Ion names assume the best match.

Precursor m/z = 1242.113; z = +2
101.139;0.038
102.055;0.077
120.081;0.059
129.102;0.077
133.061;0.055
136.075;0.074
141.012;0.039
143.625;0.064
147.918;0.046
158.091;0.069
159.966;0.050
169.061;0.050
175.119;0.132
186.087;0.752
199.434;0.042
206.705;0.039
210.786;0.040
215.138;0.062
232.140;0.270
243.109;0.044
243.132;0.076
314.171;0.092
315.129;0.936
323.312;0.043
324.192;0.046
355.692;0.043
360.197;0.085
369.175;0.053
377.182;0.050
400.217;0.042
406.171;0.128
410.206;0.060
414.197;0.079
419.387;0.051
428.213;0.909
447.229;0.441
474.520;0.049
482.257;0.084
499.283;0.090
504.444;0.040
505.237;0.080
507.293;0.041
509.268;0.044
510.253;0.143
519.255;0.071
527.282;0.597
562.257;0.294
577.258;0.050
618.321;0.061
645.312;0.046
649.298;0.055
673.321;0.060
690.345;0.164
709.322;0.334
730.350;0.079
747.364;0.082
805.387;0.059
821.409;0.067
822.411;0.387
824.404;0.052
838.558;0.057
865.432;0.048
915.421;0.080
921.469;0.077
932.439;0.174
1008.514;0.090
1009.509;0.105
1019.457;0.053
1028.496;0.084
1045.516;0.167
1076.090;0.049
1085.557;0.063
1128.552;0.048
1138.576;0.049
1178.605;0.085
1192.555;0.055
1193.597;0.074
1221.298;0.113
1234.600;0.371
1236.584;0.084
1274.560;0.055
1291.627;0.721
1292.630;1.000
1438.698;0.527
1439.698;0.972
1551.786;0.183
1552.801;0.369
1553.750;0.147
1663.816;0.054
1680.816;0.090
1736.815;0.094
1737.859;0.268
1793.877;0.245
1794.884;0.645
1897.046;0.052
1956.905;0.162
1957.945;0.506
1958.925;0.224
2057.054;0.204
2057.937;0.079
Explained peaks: 175.119 = y_1, 232.140 = y_2, 360.197 = y_3, 447.229 = y_4, 562.257 = y_5, 709.322 = y_6, 822.411 = y_7, 921.469 = y_8, 1008.514 = y_9, 1234.600 = y_11, 1291.627 = y_12, 1438.698 = y_13, 1551.786 = y_14, 1793.877 = y_17, 1028.496 = y_19^2, 186.087 = b_2, 315.129 = b_3, 428.213 = b_4, 527.282 = b_5, 690.345 = b_6, 747.364 = b_7, 932.439 = b_9, 1045.516 = b_10, 805.387 = y_7-17, 169.061 = b_2-17, 410.206 = b_4-18, 509.268 = b_5-18, 510.253 = b_5-17, 673.321 = b_6-17, 730.350 = b_7-17, 915.421 = b_9-17, 158.091 = a_2, 400.217 = a_4, 499.283 = a_5, 215.138 = internal EI-28, 243.109 = internal GGQ, 243.132 = internal EI, 314.171 = internal AEI, 377.182 = internal VYGG, 406.171 = internal YGGQ, 102.055 = Imm-E, 120.081 = Imm-F, 136.075 = Imm-Y, 1009.509 = y_9 13C, 1292.630 = y_12 13C
Candidate peptides:
1. NAEIVYGGQIFGPESVLFDSQGR	0.99
Modifications: none
Bonds covered: 19 of 22
Neutral mass: 2482.211 Da
Residues the ladder does not order: N1-A2, G8-Q9, P13-E14

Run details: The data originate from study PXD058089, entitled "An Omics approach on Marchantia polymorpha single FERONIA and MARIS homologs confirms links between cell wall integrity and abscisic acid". Sample from Marchantia polymorpha. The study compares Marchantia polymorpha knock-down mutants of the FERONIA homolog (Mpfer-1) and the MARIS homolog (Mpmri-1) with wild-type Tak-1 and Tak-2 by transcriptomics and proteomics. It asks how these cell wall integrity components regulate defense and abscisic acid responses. The sample: run type: fraction series; material: thallus with rhizoids; pooled conditions: Tak-1, Tak-2, Mpfer-1, Mpmri-1; extract: strong cation exchange fractionation; fraction: SCX fraction 8. Proteins were cut into peptides with trypsin. Mass spectrometer Q Exactive Plus, fragmentation HCD.